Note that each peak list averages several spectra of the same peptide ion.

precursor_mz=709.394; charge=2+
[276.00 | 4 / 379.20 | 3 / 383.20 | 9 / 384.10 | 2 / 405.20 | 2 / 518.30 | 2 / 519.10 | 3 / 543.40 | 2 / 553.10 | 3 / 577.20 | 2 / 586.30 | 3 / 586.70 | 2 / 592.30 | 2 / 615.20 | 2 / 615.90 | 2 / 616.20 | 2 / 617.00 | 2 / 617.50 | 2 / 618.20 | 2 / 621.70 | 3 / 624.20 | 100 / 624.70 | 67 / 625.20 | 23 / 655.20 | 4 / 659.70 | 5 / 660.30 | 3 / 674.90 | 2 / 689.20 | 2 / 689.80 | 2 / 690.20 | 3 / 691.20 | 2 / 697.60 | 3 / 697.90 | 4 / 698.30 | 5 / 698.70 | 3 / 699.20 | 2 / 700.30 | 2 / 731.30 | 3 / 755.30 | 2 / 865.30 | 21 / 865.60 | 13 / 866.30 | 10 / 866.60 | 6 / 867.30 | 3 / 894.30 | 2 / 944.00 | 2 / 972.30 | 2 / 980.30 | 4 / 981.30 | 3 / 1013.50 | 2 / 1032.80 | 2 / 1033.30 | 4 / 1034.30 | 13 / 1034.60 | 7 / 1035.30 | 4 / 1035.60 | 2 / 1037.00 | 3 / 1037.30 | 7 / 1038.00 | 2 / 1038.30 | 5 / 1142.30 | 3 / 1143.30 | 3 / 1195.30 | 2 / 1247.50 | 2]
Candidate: VAPLGDPIHIETR (confidence 99%)
Mods: none; Calculated mass: 1416.7725 Da; Matched intensity: 39%; Backbone bonds with an ion: 8 of 12; From protein: Fe(2+) transport protein A (feoA, P0AEL3); Position in protein: 42-54
Peak assignments: 276.00 (y2), 519.10 (y9^2+), 553.10 (b6), 624.20 (y11^2+), 655.20 (y5), 659.70 (y12^2+), 865.30 (y7), 980.30 (y8), 981.30 (y8 M+1), 1013.50 (b10), 1037.30 (y9), 1142.30 (b11), 1143.30 (b11 M+1), 1247.50 (y11)

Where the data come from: Species of origin: Escherichia coli. Ion dissociation was performed by CID. Fragment masses are of low resolution, good to about 0.5 m/z.